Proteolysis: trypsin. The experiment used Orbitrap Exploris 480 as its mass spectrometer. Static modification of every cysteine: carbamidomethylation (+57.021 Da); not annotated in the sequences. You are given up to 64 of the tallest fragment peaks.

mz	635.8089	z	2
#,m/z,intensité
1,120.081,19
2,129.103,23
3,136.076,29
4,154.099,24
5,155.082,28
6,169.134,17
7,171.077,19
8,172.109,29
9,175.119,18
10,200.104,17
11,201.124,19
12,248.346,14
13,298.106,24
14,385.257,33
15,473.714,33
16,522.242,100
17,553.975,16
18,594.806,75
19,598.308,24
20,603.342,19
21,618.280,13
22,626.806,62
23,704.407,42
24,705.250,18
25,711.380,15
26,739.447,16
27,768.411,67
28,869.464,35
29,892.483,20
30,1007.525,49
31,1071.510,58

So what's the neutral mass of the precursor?
1269.603 Da, i.e. (m/z − 1.00728) × 2.

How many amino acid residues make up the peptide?
11 residues long.

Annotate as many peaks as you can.
175.119 -> y1 +R, 598.308 -> y4 +M[Oxidation]LY, 711.380 -> y5 +L, 768.411 -> y6 +G, 869.464 -> y7 +T, 1071.510 -> y9 +DS, 200.104 -> b2 +QA, 1007.525 -> y9-CH4SO, 298.106 -> b3-NH3, 172.109 -> a2, 626.806 -> precursor-H2O(2+), 136.076 -> imm. Y

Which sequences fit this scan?
1. QADSTGLM[Oxidation]LYR [near certain, 99%]

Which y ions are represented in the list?
y1, y4, y5, y6, y7 and y9.

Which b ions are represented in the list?
b2.

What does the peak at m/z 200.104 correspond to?
For m/z 200.104, the assignment is b2: the first 2 residues (QA), charge 1+.

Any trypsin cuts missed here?
No site was missed.